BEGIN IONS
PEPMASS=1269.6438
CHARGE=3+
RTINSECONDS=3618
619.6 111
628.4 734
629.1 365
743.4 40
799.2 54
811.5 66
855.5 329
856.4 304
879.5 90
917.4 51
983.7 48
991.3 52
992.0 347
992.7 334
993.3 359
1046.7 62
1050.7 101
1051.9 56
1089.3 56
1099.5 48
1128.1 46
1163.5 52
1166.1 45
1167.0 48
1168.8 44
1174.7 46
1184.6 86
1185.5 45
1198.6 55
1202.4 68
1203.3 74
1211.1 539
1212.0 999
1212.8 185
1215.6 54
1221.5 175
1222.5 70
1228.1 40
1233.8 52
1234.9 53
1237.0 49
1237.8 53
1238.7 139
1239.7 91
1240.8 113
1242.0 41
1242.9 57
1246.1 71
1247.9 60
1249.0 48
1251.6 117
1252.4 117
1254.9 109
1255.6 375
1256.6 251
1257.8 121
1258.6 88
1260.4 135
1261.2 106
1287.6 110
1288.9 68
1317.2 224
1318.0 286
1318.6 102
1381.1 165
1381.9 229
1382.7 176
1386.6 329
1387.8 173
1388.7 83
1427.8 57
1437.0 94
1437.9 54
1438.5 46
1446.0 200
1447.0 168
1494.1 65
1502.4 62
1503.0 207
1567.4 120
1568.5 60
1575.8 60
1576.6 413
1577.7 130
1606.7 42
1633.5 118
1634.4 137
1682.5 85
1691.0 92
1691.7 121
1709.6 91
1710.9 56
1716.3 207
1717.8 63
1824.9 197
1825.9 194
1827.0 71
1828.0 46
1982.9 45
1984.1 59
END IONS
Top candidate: AGQAVDDFIEKLVPLLDTGDIIIDGGNSEYRDTTR (high, 99%)
Calculated monoisotopic mass: 3805.9010 Da
Precursor error: +2.2 ppm
Explained intensity: 43%
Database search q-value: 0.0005
Protein match: 6-phosphogluconate dehydrogenase, decarboxylating (Pgd, Q9DCD0)
Position in protein: 77-111
Species: Mus musculus
Neutral mass: 3805.910 Da
Peak identities: 1212.0 (b34(3+)); 628.4 (y11(2+) or y17(3+)); 1211.1 (y22(2+)); 1255.6 (y11); 992.0 (y18(2+) or b19(2+)); 855.5 (b16(2+) or y15(2+)); 1386.6 (b13); 1256.6 (y11+i); 1317.2 (y24(2+)); 1716.3 (b32(2+)); 1446.0 (y26(2+)); 1824.9 (y16 or b17); 1381.1 (y25(2+)); 1260.4 (y23(2+)); 1691.7 (y15-H2O or b16-H2O); 1633.5 (y29(2+)); 1251.6 (y23-H2O(2+)); 1287.6 (b12); 1691.0 (y30(2+)); 811.5 (y6); 1502.4 (y27(2+)); 1575.8 (y28(2+)); 1198.6 (y10); 917.4 (b9)

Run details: The sample was taken from Mus musculus. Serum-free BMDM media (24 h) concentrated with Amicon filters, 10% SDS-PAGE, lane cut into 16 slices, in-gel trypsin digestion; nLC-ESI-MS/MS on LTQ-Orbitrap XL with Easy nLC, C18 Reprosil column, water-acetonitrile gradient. Experimental condition: run type: fraction series; material: bone marrow-derived macrophage conditioned medium; medium: serum-free medium; time: 24 hours culture; extract: SDS-PAGE gel slices, in-gel trypsin digest. The proteins underwent trypsin digestion. Fragment m/z values are accurate only to about 0.5.